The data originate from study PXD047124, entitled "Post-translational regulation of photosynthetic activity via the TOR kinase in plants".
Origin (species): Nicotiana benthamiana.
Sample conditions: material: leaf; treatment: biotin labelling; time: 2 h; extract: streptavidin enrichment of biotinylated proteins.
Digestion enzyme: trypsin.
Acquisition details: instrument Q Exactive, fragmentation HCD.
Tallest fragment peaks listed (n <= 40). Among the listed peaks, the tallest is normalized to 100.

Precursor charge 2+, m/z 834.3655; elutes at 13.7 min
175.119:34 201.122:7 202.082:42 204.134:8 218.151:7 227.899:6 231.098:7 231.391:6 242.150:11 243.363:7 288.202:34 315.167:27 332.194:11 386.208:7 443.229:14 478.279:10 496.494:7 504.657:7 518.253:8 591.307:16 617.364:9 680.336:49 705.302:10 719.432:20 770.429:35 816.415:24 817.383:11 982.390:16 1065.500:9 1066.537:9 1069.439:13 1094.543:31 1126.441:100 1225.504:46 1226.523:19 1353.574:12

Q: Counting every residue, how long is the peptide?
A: It contains 15 residues.

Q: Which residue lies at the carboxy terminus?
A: R = arginine.

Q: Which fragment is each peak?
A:
y1 +R 175.12
y8 982.39
y9 +S 1069.44
y10 +G 1126.44
y11 +V 1225.50
y12 +Q 1353.57
b2 +SN 202.08
b3 +L 315.17
b4 +Q 443.23
internal TE 231.10
internal LQ 242.15

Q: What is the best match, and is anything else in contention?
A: SNLQVGSSNC[Carbamidomethyl]ESTER
Probability correct: 99%

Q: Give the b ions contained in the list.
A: b2, b3 and b4.